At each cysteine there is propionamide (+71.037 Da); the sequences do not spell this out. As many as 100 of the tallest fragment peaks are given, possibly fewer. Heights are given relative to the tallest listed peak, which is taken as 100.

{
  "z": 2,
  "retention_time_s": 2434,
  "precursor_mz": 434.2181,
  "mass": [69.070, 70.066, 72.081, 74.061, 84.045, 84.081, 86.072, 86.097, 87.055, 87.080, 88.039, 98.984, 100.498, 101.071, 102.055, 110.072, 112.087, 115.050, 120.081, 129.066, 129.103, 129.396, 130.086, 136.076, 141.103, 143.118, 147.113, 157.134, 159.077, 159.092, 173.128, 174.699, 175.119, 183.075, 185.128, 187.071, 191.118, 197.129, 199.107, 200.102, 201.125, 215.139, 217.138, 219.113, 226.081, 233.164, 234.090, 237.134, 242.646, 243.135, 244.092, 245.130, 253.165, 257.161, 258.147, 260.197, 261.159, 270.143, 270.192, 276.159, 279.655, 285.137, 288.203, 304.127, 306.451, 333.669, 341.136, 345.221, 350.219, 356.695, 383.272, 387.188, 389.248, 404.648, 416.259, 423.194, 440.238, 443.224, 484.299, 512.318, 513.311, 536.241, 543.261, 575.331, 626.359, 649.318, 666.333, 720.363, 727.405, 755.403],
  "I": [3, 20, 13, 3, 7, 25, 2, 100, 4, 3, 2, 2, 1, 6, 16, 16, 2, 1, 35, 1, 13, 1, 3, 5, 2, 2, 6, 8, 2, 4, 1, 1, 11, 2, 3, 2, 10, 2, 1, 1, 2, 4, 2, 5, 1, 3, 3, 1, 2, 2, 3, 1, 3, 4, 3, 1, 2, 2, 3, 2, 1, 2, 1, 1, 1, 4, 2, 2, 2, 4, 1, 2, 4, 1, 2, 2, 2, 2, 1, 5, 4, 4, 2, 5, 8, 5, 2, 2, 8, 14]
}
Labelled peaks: 147.113 = y1+; 276.159 = y2+; 536.241 = y4+; 649.318 = y5+; 720.363 = y6+; 219.113 = b2+; 129.103 = y1-H2O+; 130.086 = y1-NH3+; 258.147 = y2-H2O+; 387.188 = y3-H2O+; 191.118 = a2+; 84.045 = E-H2O immonium; 84.081 = K-NH3 immonium; 86.097 = L/I immonium; 102.055 = E immonium; 120.081 = F immonium
Possible peptides:
1. FAIMEEK - 0.95
Mods: none | Calculated mass: 866.4208 Da | Precursor error: +1.0 ppm | From protein: Cytochrome P450 4V2 (CYP4V2, F1N3Z7) | Position in protein: 474-480 | Species: Bos taurus | Measured neutral mass: 866.422 Da | Order not fixed by the main ion series: M4-E5

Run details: The sample originates from Bos taurus. The sample: strain: German Holstein; material: kidney cortex and medulla; medium: total mixed ration, 15% crude protein. For digestion, trypsin was used. Note that the instrument was Q Exactive HF.